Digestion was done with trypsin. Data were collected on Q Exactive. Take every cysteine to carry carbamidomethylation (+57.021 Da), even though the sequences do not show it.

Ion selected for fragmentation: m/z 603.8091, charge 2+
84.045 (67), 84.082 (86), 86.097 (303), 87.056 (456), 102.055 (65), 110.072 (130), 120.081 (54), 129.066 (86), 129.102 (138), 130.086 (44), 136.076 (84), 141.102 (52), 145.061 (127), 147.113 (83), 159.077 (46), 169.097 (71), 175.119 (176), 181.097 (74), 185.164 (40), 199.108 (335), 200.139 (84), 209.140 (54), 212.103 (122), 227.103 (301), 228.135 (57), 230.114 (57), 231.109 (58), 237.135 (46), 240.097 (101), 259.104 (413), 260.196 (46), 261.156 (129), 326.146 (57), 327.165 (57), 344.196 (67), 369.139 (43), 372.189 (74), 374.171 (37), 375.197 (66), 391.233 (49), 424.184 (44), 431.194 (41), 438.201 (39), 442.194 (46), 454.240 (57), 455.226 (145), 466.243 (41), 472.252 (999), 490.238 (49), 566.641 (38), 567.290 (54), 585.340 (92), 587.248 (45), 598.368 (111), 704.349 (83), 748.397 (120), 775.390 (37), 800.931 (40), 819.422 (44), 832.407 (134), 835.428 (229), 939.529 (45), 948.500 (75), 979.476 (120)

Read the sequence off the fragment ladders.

Converting the precursor at m/z 603.8091 (2+) to neutral mass gives 1205.604 Da.

With water plus a proton (19.018) as the starting point, the y ladder from the C-terminus reads:
y1 147.113: +128.095 = K
y2 261.156: +114.043 = N
y3 375.197: +114.041 = N
y4 472.252: +97.055 = P
y5 585.340: +113.088 = L/I
y6 748.397: +163.057 = Y
y7 835.428: +87.031 = S
MH+ exceeds the last y ion by 371.18, corresponding to a gap of unknown composition

The b ions, taken from the N-terminus, build up from a proton (1.007):
b2 145.061: +144.054 = a gap (could be G + S, in either order)
b3 259.104: +114.043 = N
b4 372.189: +113.085 = L/I

Result: {144.054}NLSYLPNNK, incomplete where a mass is shown. L = Leu or Ile.

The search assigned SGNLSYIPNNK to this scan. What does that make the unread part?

144.054 = SG (calculated 144.053)
Calculated mass 1205.604 Da; observed 1205.604 Da.

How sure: 99%
Labelled peaks: y1 (147.113), y2 (261.156), y3 (375.197), y4 (472.252), y5 (585.340), y6 (748.397), y7 (835.428), b2 (145.061), b3 (259.104), b4 (372.189), y1-H2O (129.102), y1-NH3 (130.086), y4-H2O (454.240), y4-NH3 (455.226), y8-NH3++ (466.243), b5-NH3 (442.194), a3 (231.109), internal NL-CO (200.139), internal PN (212.103), internal NL (228.135), internal PNN (326.146), imm. K-NH3 (84.082), imm. L/I (86.097), imm. N (87.056), imm. Y (136.076)